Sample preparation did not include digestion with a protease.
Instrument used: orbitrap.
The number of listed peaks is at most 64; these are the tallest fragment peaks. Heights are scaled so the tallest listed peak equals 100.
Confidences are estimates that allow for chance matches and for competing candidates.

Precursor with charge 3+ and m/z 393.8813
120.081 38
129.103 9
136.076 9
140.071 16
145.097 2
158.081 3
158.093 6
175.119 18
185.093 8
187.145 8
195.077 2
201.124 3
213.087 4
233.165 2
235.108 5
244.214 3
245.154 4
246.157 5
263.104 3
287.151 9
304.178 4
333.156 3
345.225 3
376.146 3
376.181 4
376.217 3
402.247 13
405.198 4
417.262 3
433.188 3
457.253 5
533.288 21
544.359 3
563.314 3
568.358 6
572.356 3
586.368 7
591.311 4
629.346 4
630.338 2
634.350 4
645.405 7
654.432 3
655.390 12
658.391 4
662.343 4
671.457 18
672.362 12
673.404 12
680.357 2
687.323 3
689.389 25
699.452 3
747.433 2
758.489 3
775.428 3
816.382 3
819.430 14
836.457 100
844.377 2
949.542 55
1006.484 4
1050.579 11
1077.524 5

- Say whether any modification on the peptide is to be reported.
  No modification to report.

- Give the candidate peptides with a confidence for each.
  ETLFRMGVAR
Match probability: 99%
Runners-up: none close

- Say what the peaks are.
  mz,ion
836.457,y7
949.542,y8
120.081,imm F
689.389,y6
533.288,y5
175.119,y1
819.430,y7-NH3
402.247,y4
672.362,y6-NH3
158.093,y1-NH3
246.157,y2
304.178,int FR
629.346,b5-H2O
213.087,b2-H2O
417.262,int LFR
345.225,y3

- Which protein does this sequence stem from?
  Transmembrane protein 135 (TMEM135, Q86UB9), residues 135 to 144.

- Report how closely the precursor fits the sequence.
  A theoretical m/z of 393.8816 puts the error at -0.8 ppm.